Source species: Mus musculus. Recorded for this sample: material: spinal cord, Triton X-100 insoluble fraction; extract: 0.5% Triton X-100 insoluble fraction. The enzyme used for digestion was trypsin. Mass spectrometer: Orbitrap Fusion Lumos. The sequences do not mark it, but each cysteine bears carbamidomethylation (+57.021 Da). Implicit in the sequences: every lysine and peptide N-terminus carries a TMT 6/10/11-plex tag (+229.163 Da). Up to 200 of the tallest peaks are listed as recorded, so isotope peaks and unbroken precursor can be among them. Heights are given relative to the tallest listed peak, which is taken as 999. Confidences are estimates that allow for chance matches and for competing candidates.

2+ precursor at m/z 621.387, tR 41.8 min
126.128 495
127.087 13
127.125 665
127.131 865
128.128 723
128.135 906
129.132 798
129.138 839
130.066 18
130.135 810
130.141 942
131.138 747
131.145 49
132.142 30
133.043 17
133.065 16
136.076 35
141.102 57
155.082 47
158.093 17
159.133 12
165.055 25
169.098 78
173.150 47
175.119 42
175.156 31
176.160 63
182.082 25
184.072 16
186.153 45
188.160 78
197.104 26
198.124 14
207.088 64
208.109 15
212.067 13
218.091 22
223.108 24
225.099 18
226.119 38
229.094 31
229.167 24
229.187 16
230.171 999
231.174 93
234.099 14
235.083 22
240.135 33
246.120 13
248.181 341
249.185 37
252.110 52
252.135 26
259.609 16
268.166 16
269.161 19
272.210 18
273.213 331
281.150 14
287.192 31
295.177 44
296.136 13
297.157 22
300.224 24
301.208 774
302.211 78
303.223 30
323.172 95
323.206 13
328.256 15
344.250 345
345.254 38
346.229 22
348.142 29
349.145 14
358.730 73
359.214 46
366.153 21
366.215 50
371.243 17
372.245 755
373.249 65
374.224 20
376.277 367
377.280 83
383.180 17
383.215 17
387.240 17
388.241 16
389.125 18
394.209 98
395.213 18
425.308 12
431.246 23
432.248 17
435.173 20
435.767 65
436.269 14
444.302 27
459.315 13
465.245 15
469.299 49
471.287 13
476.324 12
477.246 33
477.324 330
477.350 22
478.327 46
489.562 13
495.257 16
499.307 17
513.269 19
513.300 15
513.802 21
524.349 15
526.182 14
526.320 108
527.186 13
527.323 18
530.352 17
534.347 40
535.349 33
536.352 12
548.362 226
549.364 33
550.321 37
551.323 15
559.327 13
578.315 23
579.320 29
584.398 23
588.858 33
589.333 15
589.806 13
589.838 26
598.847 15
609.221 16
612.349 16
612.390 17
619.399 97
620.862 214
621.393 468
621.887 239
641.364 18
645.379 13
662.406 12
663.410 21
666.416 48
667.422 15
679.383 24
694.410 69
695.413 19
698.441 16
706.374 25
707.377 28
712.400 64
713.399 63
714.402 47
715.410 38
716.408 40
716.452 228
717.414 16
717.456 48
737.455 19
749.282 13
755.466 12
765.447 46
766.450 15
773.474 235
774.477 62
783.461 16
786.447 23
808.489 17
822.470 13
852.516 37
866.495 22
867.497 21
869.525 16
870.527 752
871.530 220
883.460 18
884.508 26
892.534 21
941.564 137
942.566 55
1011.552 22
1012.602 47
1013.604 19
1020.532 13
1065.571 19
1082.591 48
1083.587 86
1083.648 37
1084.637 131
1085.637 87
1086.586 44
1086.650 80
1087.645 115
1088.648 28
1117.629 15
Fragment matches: 126.128 -> tag reporter; 127.087 -> internal-PG-CO; 127.125 -> tag reporter; 127.131 -> tag reporter; 128.128 -> tag reporter; 128.135 -> tag reporter; 129.132 -> tag reporter; 129.138 -> tag reporter; 130.135 -> tag reporter; 130.141 -> tag reporter; 131.138 -> tag reporter; 131.145 -> tag reporter; 132.142 -> tag reporter isotope; 141.102 -> internal-AP-CO; 155.082 -> internal-PG; 169.098 -> internal-AP; 226.119 -> internal-APG; 230.171 -> cleaved tag; 231.174 -> cleaved tag isotope; 240.135 -> internal-PAA; 252.135 -> internal-PGP; 273.213 -> a1; 297.157 -> internal-GPAA; 301.208 -> b1; 302.211 -> b1 isotope; 323.172 -> internal-APGP; 344.250 -> a2; 345.254 -> a2 isotope; 358.730 -> y5++; 372.245 -> b2; 373.249 -> b2 isotope; 376.277 -> y1; 377.280 -> y1 isotope; 387.240 -> y6++; 394.209 -> internal-PGPAA; 395.213 -> internal-PGPAA isotope; 435.767 -> y7++; 436.269 -> y7++ isotope; 459.315 -> y2-H2O; 469.299 -> b3; 471.287 -> y8++; 477.324 -> y2; 478.327 -> y2 isotope; 495.257 -> internal-PGPAAT; 526.320 -> b4; 527.323 -> b4 isotope; 530.352 -> y3-H2O; 548.362 -> y3; 549.364 -> y3 isotope; 619.399 -> y4; 666.416 -> a6; 667.422 -> a6 isotope; 694.410 -> b6; 695.413 -> b6 isotope; 698.441 -> y5-H2O; 716.452 -> y5; 717.456 -> y5 isotope; 737.455 -> a7; 755.466 -> y6-H2O; 765.447 -> b7; 766.450 -> b7 isotope; 773.474 -> y6; 774.477 -> y6 isotope; 852.516 -> y7-H2O; 866.495 -> b8; 867.497 -> b8 isotope; 870.527 -> y7; 871.530 -> y7 isotope; 941.564 -> y8; 942.566 -> y8 isotope
Call: AAPGPAATK [confident, 99%]
Chemical formula: C50[13C]8H98N12[15N]2O15; Share of listed intensity explained: 77%; Backbone bonds with an ion: 8 of 8; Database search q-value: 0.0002; Protein: Cell cycle exit and neuronal differentiation protein 1 (Cend1, Q9JKC6); Organism: Mus musculus; Measured neutral mass: 1240.759 Da; Peptide ends: one end was not made by the enzyme